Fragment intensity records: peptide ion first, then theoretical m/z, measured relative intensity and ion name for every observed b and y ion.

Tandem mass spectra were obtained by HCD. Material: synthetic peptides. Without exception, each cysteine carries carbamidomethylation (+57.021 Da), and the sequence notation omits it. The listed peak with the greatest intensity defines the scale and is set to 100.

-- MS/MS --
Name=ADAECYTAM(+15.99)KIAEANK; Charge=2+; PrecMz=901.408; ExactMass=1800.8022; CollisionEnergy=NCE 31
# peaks
• pic 147.113 / 30 y1
• pic 187.071 / 17 b2
• pic 258.108 / 77 b3
• pic 261.156 / 63 y2
• pic 332.193 / 63 y3
• pic 387.151 / 70 b4
• pic 461.235 / 37 y4
• pic 532.273 / 100 y5
• pic 547.182 / 20 b5
• pic 645.357 / 47 y6
• pic 708.336 / 43 y12++
• pic 710.245 / 13 b6
• pic 773.452 / 27 y7
• pic 808.376 / 30 y14++
• pic 920.487 / 17 y8
• pic 991.524 / 53 y9
• pic 1092.572 / 63 y10
• pic 1255.635 / 43 y11
• pic 1415.666 / 13 y12

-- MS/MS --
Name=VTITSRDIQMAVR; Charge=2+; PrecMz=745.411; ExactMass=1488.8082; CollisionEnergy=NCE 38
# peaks
• pic 175.119 / 100 y1
• pic 201.123 / 42 b2
• pic 274.187 / 6 y2
• pic 345.224 / 6 y3
• pic 476.265 / 11 y4
• pic 573.303 / 6 b10++
• pic 588.811 / 9 y10++
• pic 604.324 / 15 y5
• pic 645.353 / 9 y11++
• pic 658.388 / 6 b6
• pic 695.877 / 7 y12++
• pic 717.408 / 45 y6
• pic 773.415 / 27 b7
• pic 832.435 / 29 y7
• pic 886.499 / 13 b8
• pic 1014.558 / 25 b9
• pic 1145.598 / 11 b10
• pic 1216.635 / 25 b11
• pic 1315.704 / 8 b12

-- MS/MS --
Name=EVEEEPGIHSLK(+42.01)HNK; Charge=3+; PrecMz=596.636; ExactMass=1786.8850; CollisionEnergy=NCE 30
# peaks
• pic 147.113 / 2 y1
• pic 229.118 / 8 b2
• pic 261.156 / 7 y2
• pic 358.161 / 1 b3
• pic 398.215 / 5 y3
• pic 453.251 / 7 y7++
• pic 509.793 / 2 y8++
• pic 538.304 / 7 y9++
• pic 568.320 / 3 y4
• pic 586.830 / 100 y10++
• pic 651.352 / 9 y11++
• pic 681.404 / 2 y5
• pic 715.873 / 16 y12++
• pic 768.436 / 9 y6
• pic 780.394 / 28 y13++
• pic 905.495 / 8 y7
• pic 1075.601 / 1 y9
• pic 1172.653 / 3 y10

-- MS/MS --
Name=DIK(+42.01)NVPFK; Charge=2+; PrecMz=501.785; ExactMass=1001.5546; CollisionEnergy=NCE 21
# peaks
• pic 147.113 / 6 y1
• pic 229.118 / 32 b2
• pic 294.181 / 5 y2
• pic 387.729 / 40 y6++
• pic 391.234 / 54 y3
• pic 399.224 / 22 b3
• pic 444.271 / 16 y7++
• pic 490.302 / 9 y4
• pic 513.267 / 9 b4
• pic 604.345 / 44 y5
• pic 612.335 / 23 b5
• pic 709.388 / 1 b6
• pic 774.451 / 100 y6
• pic 856.456 / 2 b7

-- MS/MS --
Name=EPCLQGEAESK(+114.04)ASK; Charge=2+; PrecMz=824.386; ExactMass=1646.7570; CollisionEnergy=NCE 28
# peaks
• pic 147.113 / 4 y1
• pic 227.103 / 2 b2
• pic 234.145 / 13 y2
• pic 305.182 / 11 y3
• pic 387.133 / 6 b3
• pic 500.217 / 3 b4
• pic 547.320 / 6 y4
• pic 574.781 / 3 y10++
• pic 628.276 / 4 b5
• pic 631.323 / 2 y11++
• pic 634.352 / 17 y5
• pic 685.297 / 2 b6
• pic 711.338 / 9 y12++
• pic 751.333 / 2 b13++
• pic 759.865 / 16 y13++
• pic 763.394 / 15 y6
• pic 834.432 / 29 y7
• pic 963.474 / 15 y8
• pic 1020.496 / 100 y9
• pic 1148.554 / 36 y10
• pic 1261.638 / 13 y11
• pic 1421.669 / 5 y12